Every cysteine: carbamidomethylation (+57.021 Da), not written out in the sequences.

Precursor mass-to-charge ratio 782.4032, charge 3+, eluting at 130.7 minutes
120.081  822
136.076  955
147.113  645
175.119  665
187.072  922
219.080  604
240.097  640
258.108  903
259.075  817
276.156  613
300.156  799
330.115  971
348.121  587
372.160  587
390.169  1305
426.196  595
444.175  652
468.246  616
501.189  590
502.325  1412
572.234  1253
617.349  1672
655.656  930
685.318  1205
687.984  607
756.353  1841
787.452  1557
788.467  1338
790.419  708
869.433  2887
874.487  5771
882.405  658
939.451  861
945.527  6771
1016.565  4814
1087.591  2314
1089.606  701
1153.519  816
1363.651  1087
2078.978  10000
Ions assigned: 147.113 y(1); 276.156 y(2); 502.325 y(4); 617.349 y(5); 787.452 y(7); 874.487 y(8); 945.527 y(9); 1016.565 y(10); 1087.591 y(11); 187.072 b(2); 444.175 b(4); 572.234 b(5); 685.318 b(6); 756.353 b(7); 869.433 b(8); 219.080 M(+15.99)A internal; 240.097 EQ-18 internal; 258.108 EQ internal; 330.115 EM(+15.99)A-18 internal; 348.121 EM(+15.99)A internal; 372.160 IEM(+15.99)-18 internal; 390.169 IEM(+15.99) internal
Sequence: ADEQQIAIIEM(+15.99)AAASGLDLLEK
How sure: 99%
PTMs: oxidation on M11 | Formula: C100H169N25O37S | Theoretical neutral mass: 2344.1832 Da | Explained intensity: 63% | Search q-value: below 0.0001 | Neutral mass: 2344.188 Da | Residues whose order the peaks leave open: A1-D2, E3-Q4, I9-M11, G16-L17

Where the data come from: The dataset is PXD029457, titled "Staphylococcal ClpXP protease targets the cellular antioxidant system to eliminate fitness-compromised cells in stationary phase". The biological source of the sample is Staphylococcus aureus. Protease: trypsin. Data were collected on Orbitrap Fusion Lumos.